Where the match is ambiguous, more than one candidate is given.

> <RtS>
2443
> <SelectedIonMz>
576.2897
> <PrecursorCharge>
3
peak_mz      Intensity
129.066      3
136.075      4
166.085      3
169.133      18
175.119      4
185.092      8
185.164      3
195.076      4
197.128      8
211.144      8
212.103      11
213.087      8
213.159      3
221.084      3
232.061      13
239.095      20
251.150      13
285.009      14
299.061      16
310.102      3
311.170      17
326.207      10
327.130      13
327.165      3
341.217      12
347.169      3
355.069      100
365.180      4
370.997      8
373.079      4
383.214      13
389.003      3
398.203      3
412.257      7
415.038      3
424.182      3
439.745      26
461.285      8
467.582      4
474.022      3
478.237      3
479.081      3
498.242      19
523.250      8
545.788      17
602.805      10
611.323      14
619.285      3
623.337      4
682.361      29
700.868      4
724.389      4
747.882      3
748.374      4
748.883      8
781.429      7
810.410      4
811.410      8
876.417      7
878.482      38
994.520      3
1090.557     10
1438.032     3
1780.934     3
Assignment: [-17.0265]-QQSPVNPDPVALDAHR
Match probability: 99%
PTMs: cyclisation to pyroglutamate on the N-terminus; Molecular formula: C74H115N23O25; Calculated mass: 1725.8434 Da; Precursor error: +2.2 ppm; Source protein: Protein CBFA2T1 (RUNX1T1, Q06455); Taxon: Homo sapiens
Labelled peaks:
  175.119 y1+
  212.103 a2+
  310.102 b3-NH3+
  311.170 int(PVN)
  327.130 b3+
  383.214 y3+
  398.203 int(SPVN)
  424.182 b4+
  439.745 y8++
  467.582 y13+++
  498.242 y4+
  523.250 b5+
  545.788 y10++
  602.805 y11++
  611.323 y5+
  619.285 b6-H2O+
  682.361 y6+
  700.868 y13++
  781.429 y7+
  878.482 y8+
  1090.557 y10+

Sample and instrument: The analysed material came from Homo sapiens. The protease used was trypsin. Fragmentation mode: HCD.